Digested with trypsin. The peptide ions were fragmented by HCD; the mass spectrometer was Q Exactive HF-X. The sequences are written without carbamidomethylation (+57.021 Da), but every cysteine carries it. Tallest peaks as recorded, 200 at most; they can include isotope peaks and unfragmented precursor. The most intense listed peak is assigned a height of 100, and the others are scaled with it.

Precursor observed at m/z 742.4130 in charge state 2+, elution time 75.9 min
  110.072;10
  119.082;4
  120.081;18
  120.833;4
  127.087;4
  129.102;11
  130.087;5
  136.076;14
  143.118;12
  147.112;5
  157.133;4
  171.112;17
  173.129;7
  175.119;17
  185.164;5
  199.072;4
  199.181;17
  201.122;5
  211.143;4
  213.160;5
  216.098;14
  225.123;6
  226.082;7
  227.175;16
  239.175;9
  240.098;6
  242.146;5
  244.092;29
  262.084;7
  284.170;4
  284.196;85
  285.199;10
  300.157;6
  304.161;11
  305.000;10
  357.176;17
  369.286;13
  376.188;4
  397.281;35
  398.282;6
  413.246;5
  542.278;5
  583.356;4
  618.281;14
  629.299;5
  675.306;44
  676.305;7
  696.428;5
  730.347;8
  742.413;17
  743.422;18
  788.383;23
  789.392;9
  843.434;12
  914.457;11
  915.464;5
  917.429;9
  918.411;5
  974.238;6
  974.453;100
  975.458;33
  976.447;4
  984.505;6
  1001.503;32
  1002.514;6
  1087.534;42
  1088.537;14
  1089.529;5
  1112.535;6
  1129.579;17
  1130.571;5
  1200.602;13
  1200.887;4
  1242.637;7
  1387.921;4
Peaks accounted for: 175.119 [y1 +R], 304.161 [y2 +E], 618.281 [y6], 675.306 [y7 +G], 788.383 [y8 +I], 917.429 [y9 +E], 974.453 [y10 +G], 1087.534 [y11 +I], 171.112 [b2 +GI], 284.196 [b3 +I], 397.281 [b4 +L], 696.428 [b7 +IGE], 143.118 [a2], 369.286 [a4], 742.413 [parent^2], 199.181 [II-28 internal], 227.175 [II internal], 300.157 [IGE internal], 357.176 [GEIG internal], 285.199 [b3 M+1], 398.282 [b4 M+1], 676.305 [y7 M+1], 789.392 [y8 M+1], 975.458 [y10 M+1], 1088.537 [y11 M+1]
Interpretation: GIILIGEIGGGAEER
Est. probability: 0.99
Close rivals: none in contention
Monoisotopic mass: 1482.8042 Da | Error: +4.9 ppm | Intensity explained: 59% | Bonds covered: 10 of 14 | Neutral mass: 1482.811 Da | Order not shown by the fragments: G1-I2, G10-E13